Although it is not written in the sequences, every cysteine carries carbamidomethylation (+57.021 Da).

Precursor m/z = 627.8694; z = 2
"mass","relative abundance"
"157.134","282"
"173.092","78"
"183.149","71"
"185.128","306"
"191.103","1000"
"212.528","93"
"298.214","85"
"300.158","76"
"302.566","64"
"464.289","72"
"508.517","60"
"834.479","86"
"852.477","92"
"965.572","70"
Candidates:
* ALLGEPIGTLVTA (probable)
Elemental formula: C57H99N13O18
Theoretical neutral mass: 1253.7231 Da
Precursor mass error: +0.9 ppm
Share of listed intensity explained: 85%
Backbone bonds with an ion: 5 of 12
Protein: UMP kinase (pyrH, A0ACD4B1L8)
Residues: 226-238
Order not fixed by the main ion series: A1-L2, G4-T9, T12-A13
Identified fragments: a2 (157.134) | y2-H2O (173.092) | b2 (185.128) | y2 (191.103) | b3 (298.214) | internal LGE (300.158) | b9-H2O (834.479) | b9 (852.477) | b10 (965.572)

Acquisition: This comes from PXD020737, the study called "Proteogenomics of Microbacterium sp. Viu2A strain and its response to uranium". The sample originates from Microbacterium sp. Conditions of this sample: strain: Viu2A. Proteolysis was carried out with trypsin. MS instrument: Q Exactive HF.